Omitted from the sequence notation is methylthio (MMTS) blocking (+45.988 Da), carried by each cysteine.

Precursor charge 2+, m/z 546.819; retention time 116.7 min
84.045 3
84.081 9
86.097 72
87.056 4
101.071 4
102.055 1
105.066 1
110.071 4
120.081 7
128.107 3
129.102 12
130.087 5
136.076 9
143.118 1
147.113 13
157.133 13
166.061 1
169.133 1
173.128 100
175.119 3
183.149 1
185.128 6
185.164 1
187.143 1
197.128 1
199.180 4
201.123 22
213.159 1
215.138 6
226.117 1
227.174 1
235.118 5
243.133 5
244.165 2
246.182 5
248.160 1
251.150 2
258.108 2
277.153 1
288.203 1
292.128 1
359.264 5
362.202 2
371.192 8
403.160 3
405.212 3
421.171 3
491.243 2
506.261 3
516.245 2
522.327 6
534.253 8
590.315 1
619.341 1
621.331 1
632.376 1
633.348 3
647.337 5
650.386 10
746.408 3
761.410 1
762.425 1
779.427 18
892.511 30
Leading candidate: SILEQYLVK
Conf.: 99%
Could also be: -
Elemental formula: C51H85N11O15 | Theoretical neutral mass: 1091.6227 Da | Bond coverage: 7 of 8 | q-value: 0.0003 | Protein: GPI ethanolamine phosphate transferase 1 (MCD4, P36051) | Protein positions: 374-382 | Taxon: Saccharomyces cerevisiae | Precursor neutral mass: 1091.623 Da | Order not shown by the fragments: S1-I2
Ion assignments:
84.045 3 immonium E-H2O
84.081 9 immonium K-NH3
86.097 72 immonium L/I
87.056 4 ?
101.071 4 immonium Q
102.055 1 immonium E
105.066 1 ?
110.071 4 ?
120.081 7 ?
128.107 3 ?
129.102 12 y1-H2O
130.087 5 y1-NH3
136.076 9 immonium Y
143.118 1 ?
147.113 13 y1
157.133 13 ?
166.061 1 ?
169.133 1 ?
173.128 100 a2
175.119 3 ?
183.149 1 ?
185.128 6 ?
185.164 1 int(LV-CO)
187.143 1 ?
197.128 1 ?
199.180 4 int(IL-CO)
201.123 22 b2
213.159 1 int(LV)
215.138 6 int(LE-CO)
226.117 1 ?
227.174 1 int(IL)
235.118 5 ?
243.133 5 int(LE)
244.165 2 ?
246.182 5 y2
248.160 1 ?
251.150 2 ?
258.108 2 int(EQ)
277.153 1 int(YL)
288.203 1 ?
292.128 1 int(QY)
359.264 5 y3
362.202 2 ?
371.192 8 int(LEQ)
403.160 3 int(EQY-H2O)
405.212 3 int(QYL)
421.171 3 int(EQY)
491.243 2 ?
506.261 3 ?
516.245 2 ?
522.327 6 y4
534.253 8 int(LEQY)
590.315 1 ?
619.341 1 ?
621.331 1 ?
632.376 1 ?
633.348 3 ?
647.337 5 ?
650.386 10 y5
746.408 3 ?
761.410 1 y6-H2O
762.425 1 ?
779.427 18 y6
892.511 30 y7

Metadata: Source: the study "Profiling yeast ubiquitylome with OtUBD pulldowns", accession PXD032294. Derived from Saccharomyces cerevisiae. Experimental condition: material: whole cell lysate, affinity pulldown eluate; medium: YPD; time: mid-exponential phase. Cleaved with trypsin. MS instrument: Q Exactive.